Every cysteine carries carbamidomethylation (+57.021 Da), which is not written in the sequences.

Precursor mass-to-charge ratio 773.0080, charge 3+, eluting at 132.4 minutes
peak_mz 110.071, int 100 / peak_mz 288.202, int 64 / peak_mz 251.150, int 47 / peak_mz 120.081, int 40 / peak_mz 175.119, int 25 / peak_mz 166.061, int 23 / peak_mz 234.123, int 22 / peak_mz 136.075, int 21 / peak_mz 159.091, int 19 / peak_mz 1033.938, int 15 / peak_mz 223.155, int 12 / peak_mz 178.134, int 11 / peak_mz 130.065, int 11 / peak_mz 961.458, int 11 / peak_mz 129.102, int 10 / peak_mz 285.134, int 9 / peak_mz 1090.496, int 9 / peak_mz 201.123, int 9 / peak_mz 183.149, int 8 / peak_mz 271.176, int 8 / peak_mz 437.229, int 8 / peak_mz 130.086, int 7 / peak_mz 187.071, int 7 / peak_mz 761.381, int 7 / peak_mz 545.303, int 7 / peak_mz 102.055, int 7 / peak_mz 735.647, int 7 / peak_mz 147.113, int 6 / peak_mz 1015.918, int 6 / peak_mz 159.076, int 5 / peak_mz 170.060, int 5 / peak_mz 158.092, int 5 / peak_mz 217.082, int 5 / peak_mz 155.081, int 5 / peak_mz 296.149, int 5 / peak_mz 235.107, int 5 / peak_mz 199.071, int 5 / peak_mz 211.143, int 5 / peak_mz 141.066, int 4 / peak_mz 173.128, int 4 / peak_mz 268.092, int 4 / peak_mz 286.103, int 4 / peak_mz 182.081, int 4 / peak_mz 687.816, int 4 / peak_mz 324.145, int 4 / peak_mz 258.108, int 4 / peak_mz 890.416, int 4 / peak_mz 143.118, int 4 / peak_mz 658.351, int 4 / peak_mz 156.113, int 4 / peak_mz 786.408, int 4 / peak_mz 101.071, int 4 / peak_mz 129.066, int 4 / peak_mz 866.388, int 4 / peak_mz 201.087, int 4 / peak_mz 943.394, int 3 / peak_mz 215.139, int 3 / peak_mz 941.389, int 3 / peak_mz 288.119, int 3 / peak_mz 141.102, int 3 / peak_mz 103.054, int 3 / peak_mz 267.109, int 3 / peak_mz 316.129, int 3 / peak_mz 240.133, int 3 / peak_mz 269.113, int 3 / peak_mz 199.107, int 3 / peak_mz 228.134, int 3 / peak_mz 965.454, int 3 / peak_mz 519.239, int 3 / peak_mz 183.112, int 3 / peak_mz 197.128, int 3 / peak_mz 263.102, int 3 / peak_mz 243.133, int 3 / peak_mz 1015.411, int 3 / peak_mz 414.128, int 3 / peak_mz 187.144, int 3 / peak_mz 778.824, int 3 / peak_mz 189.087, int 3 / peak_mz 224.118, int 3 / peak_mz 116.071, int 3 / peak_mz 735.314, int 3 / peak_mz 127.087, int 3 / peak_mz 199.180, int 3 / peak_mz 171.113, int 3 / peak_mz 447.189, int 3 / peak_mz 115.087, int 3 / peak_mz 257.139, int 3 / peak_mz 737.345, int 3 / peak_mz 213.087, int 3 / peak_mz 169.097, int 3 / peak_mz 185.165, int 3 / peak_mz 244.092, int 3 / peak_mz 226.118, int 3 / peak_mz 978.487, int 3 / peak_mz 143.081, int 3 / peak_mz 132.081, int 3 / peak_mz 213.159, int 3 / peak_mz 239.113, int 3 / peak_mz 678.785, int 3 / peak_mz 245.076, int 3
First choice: LHWEDFDFHEAESEAADIR
How sure: very strong
Other contenders: nothing close
Mods: none
Chemical formula: C103H141N27O35
Share of listed intensity explained: 64%
Source protein: Cytosol aminopeptidase domain-containing protein (Bma-lap-2, A0A4E9FSX9)
Protein's organism: Brugia malayi
Precursor neutral mass: 2316.002 Da
Order not fixed by the main ion series: E4-D7, F8-H9, S13-E14, A15-D17
Fragment assignments:
  102.055 E immonium
  110.071 H immonium
  115.087 int. AA-CO
  120.081 F immonium
  143.081 int. AA
  158.092 y1-NH3
  159.076 int. AD-CO
  159.091 W immonium
  175.119 y1
  187.071 int. AD
  189.087 int. ES-CO
  199.071 int. ES-H2O
  201.087 int. EA
  217.082 int. ES
  223.155 a2
  235.107 int. DF-CO
  239.113 int. HE-CO
  245.076 int. ED
  251.150 b2
  257.139 int. FH-CO
  258.108 int. AAD
  263.102 int. DF
  267.109 int. HE
  271.176 y2-NH3
  285.134 int. FH
  288.119 int. AES
  288.202 y2
  296.149 int. HW-CO
  316.129 int. WE
  324.145 int. HW
  437.229 b3
  545.303 y5
  678.785 b10++
  687.816 y12++
  735.314 y18+++
  735.647 y18+++ M+1
  761.381 y7
  778.824 b12++
  890.416 y8
  943.394 b7
  961.458 y9
  1015.411 b17++
  1015.918 b17++ M+1
  1033.938 y17++
  1090.496 y10

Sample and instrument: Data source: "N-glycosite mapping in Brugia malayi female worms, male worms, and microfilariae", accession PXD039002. Species of origin: Brugia malayi. Experimental condition: material: microfilariae; time: microfilariae; treatment: PNGase F deglycosylation in 18O water; extract: total tryptic peptides (no enrichment). The enzyme used for digestion was trypsin. Note that the data were acquired on Q Exactive with HCD fragmentation.